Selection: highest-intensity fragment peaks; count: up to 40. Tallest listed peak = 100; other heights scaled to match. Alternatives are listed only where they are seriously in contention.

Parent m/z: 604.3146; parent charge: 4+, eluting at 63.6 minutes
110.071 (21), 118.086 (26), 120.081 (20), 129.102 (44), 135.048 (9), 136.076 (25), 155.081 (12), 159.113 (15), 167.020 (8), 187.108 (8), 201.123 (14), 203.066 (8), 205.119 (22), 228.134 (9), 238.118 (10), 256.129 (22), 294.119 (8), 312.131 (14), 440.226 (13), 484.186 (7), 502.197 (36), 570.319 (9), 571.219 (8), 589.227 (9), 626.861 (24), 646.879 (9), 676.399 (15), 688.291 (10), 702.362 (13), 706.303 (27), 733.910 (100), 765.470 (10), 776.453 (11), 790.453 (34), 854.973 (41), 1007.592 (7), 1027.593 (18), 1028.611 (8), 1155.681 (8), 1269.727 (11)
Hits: {"SSHKYVPRAILVDLEPGTMDSV": 0.99}
Modified residues: none; Chemical formula: C106H172N28O34S; Monoisotopic mass: 2413.2311 Da; Share of listed intensity explained: 70%; Backbone bonds with an ion: 11 of 21; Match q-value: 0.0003; Organism: Homo sapiens; Stretches of unproven order: S1-H3, Y5-V6, P7-I10, P16-D20
Fragment ions:
733.910  b13 2+
854.973  b15 2+
502.197  int(PGTMD)
790.453  b14 2+
706.303  y7
118.086  y1
136.076  imm Y
626.861  b11 2+
256.129  int(PGT)
205.119  y2
110.071  imm H
676.399  b12 2+
312.131  b3
440.226  b4
702.362  b6
155.081  int(PG)
688.291  y7-H2O
238.118  int(PGT-H2O)
570.319  b10 2+
589.227  int(PGTMDS)
187.108  y2-H2O
203.066  int(DS)
294.119  b3-H2O

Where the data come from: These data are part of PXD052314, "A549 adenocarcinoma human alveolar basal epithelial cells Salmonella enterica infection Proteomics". The study's record names Escherichia coli and Homo sapiens. Sample details: strain: A549; material: cells. The peptides were not produced by a protease digestion step. Acquired on Orbitrap Exploris 480 with HCD.